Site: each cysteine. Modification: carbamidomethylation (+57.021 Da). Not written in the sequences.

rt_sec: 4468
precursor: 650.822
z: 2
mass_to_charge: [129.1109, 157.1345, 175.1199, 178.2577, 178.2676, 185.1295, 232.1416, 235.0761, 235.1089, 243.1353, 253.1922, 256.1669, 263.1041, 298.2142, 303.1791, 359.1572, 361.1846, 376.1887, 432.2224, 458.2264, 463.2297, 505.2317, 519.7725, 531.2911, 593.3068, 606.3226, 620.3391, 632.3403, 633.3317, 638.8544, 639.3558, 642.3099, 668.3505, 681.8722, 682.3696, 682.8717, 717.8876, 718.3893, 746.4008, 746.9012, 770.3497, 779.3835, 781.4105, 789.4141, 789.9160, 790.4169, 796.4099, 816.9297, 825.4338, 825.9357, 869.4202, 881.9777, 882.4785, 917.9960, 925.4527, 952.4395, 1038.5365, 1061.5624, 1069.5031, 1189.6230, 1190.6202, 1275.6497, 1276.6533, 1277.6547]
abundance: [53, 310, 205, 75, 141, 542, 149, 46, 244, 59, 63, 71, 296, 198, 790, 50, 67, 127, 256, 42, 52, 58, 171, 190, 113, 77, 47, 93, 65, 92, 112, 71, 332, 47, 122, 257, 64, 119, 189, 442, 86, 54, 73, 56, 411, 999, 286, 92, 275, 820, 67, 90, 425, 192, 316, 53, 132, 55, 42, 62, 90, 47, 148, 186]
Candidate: DFLEQHVAEGR, probability 99%
Molecular formula: C56H85N17O19
Theoretical neutral mass: 1299.6208 Da
Share of listed intensity explained: 29%
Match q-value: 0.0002
From protein: Probable transcriptional regulator protein, TetR family (RHE_CH03653, Q2K428)
Location: 154-164
Observed mass: 1299.629 Da
Assignments: 175.1199 is y(1); 232.1416 is y(2); 235.1089 is a(2); 263.1041 is b(2); 361.1846 is y(3); 376.1887 is b(3); 432.2224 is y(4); 463.2297 is y(8)^2; 505.2317 is b(4); 519.7725 is y(9)^2; 531.2911 is y(5); 593.3068 is y(10)^2; 642.3099 is precursor-NH3^2; 668.3505 is y(6); 770.3497 is b(6); 779.3835 is y(7)-NH3; 796.4099 is y(7); 869.4202 is b(7); 925.4527 is y(8); 1038.5365 is y(9); 1069.5031 is b(9)

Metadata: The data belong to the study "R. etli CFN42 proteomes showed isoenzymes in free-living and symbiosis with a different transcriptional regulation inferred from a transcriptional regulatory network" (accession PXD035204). The sample was taken from Rhizobium etli CFN 42. The sample: strain: CFN42; material: bacteroids from root nodules; setting: symbiosis with Phaseolus vulgaris; time: 18 days post-inoculation. Proteins were cut into peptides with trypsin. Which instrument and fragmentation? LTQ and HCD.